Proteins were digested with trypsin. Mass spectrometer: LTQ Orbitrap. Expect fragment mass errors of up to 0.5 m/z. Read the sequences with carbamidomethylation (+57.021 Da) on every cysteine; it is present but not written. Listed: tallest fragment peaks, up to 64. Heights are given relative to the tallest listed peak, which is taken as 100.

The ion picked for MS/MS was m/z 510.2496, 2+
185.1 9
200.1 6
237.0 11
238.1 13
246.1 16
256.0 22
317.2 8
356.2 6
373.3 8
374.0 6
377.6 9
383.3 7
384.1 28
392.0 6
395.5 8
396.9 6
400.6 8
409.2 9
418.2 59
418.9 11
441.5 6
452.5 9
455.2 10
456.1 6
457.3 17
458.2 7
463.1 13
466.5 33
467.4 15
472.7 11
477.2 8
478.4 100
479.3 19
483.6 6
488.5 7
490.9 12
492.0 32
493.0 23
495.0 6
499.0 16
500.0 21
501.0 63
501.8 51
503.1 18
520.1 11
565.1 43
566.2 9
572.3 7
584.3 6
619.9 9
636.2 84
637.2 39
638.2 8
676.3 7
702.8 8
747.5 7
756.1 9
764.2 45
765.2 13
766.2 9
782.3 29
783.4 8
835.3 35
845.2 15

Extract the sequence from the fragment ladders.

The precursor, m/z 510.2496 with charge state 2+, has neutral mass 1018.485 Da.

The y-ion series, read from the C-terminus, with a start of 19.018 (water plus a proton):
y2 246.1: +227.1 = tentatively A + R, or K/Q + V, or L/I + N, order unknown
y3 317.2: +71.1 = A
y5 565.1: +247.9 = tentatively F + T, or M(+15.99) + T, order unknown
y6 636.2: +71.1 = A
y7 764.2: +128.0 = K/Q
y8 835.3: +71.1 = A
The last y ion falls 184.2 short of MH+, which corresponds to tentatively A + L/I, or P + S, order unknown

b series, reading in from the N-terminus, initial value a proton (1.007):
b2 185.1: +184.1 = tentatively A + L/I, or P + S, order unknown
b3 256.0: +70.9 = A
b4 384.1: +128.1 = K/Q
b5 455.2: +71.1 = A
b? 845.2: +390.0 = unidentified residues
(MH+ - H2O) less the final b ion: 156.3 = R

Joining the ladders at b 845.2 and y 246.1: 70.8 = A

These steps get as far as {184.1}A(K/Q)A{247.9}AAR, leaving the gaps open.

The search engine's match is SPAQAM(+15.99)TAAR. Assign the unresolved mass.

184.1 = SP (calculated 184.085)
247.9 = M(+15.99)T (calculated 248.083)
Whole peptide: calculated 1018.487 Da, measured 1018.485.

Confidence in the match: secure
Peaks accounted for:
m/z 185.1: b2
m/z 246.1: y2
m/z 256.0: b3
m/z 317.2: y3
m/z 356.2: a4
m/z 384.1: b4
m/z 418.2: y4 or y8(2+)
m/z 455.2: b5
m/z 466.5: y9(2+)
m/z 501.0: p-18(2+)
m/z 565.1: y5
m/z 566.2: y5 iso1
m/z 636.2: y6
m/z 637.2: y6 iso1
m/z 764.2: y7
m/z 765.2: y7 iso1
m/z 835.3: y8
m/z 845.2: b9